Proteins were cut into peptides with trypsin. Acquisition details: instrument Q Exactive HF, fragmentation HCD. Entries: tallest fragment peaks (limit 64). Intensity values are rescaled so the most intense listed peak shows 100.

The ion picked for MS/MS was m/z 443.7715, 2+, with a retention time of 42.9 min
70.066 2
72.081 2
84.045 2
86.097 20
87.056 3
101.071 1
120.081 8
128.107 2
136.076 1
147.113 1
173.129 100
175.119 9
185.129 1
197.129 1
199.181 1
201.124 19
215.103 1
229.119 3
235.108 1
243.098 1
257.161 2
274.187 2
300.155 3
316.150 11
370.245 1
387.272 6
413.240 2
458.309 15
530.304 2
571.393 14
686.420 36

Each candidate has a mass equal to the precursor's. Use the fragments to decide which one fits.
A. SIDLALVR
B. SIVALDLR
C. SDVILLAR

Select A (SIDLALVR).

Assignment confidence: 0.99
Peak labels: {"y1": 175.119, "y2": 274.187, "y3": 387.272, "y4": 458.309, "y5": 571.393, "y6": 686.420, "b2": 201.124, "b3": 316.150, "y2-NH3": 257.161, "y3-NH3": 370.245, "a2": 173.129, "internal LA": 185.129, "internal ID": 229.119, "internal DLA": 300.155, "internal IDLA": 413.240, "imm(V)": 72.081, "imm(L/I)": 86.097}